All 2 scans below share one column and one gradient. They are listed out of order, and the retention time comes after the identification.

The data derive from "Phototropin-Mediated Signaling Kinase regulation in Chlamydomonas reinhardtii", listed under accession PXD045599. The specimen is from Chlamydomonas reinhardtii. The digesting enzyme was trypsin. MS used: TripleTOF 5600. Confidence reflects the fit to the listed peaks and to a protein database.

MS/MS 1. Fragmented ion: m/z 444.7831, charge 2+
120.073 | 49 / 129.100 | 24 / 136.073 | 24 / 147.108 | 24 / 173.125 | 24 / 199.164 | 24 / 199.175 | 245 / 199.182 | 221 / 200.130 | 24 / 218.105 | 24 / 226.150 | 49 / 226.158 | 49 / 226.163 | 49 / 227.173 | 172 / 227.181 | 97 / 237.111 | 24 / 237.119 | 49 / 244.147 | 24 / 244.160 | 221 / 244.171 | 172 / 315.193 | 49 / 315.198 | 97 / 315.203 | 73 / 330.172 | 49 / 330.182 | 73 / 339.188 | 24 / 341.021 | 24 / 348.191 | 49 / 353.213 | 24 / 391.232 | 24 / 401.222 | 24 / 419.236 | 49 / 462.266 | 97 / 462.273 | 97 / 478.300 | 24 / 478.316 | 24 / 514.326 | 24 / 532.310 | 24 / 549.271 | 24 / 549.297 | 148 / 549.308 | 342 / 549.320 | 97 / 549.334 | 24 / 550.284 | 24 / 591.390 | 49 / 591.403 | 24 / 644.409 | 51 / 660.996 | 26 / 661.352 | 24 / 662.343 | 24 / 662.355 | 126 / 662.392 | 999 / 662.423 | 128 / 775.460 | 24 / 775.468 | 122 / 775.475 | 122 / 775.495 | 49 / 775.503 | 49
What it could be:
1. LIISFAPK: 99%
Fragment annotation: y3 (315.203), y4 (462.273), y5 (549.308), y6 (662.392), y7 (775.468), b2 (227.173), a2 (199.182), int ISF-H2O (330.182), int ISF (348.191)
Eluted at 71.0 min

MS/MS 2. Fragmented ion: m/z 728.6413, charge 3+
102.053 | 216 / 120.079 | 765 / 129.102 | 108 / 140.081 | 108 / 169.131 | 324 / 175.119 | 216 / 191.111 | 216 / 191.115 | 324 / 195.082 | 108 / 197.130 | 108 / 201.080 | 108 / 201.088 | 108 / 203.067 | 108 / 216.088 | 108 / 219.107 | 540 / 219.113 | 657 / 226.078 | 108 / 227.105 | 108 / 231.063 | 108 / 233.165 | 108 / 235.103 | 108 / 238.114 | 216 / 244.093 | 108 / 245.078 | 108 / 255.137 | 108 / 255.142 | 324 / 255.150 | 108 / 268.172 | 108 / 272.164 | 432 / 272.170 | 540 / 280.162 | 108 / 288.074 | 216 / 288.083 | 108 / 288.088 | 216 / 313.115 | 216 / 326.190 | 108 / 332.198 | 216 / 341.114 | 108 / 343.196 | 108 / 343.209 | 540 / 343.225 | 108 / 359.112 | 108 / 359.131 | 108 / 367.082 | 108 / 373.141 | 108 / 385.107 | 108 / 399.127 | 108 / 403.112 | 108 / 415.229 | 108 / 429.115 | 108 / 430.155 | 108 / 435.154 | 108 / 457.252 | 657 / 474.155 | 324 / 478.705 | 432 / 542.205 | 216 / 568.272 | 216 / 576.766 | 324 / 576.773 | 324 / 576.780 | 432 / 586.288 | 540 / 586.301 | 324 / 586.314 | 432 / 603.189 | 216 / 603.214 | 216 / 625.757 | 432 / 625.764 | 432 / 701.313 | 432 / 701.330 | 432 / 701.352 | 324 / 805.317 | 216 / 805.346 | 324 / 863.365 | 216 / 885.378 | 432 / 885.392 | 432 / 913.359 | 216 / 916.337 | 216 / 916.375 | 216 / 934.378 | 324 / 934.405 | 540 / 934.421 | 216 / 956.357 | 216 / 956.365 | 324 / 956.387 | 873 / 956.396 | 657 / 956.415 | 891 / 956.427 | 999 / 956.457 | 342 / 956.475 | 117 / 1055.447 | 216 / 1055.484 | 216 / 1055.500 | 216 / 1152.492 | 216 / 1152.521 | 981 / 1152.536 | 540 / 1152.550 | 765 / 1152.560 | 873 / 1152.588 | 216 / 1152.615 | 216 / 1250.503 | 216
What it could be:
1. AFIDDDGAEPVAS[+79.9663]DDENAPR: 99%
Fragment annotation: y1 (175.119), y2 (272.170), y3 (343.209), y4 (457.252), y5 (586.301), y11 (1250.503), y11++ (625.757), b2 (219.113), b3 (332.198), b9 (934.378), y2-NH3 (255.142), y8-H3PO4 (885.378), y9-H3PO4 (956.415), y9-H3PO4++ (478.705), y10-H3PO4 (1055.484), y11-H3PO4 (1152.521), y11-H3PO4++ (576.766), y18-H3PO4++ (934.405), b9-H2O (916.375), a2 (191.115), int DGA (244.093), int DDG (288.083), int DDDG (403.112), int DENA (430.155), immonium F (120.079)
Eluted at 59.8 min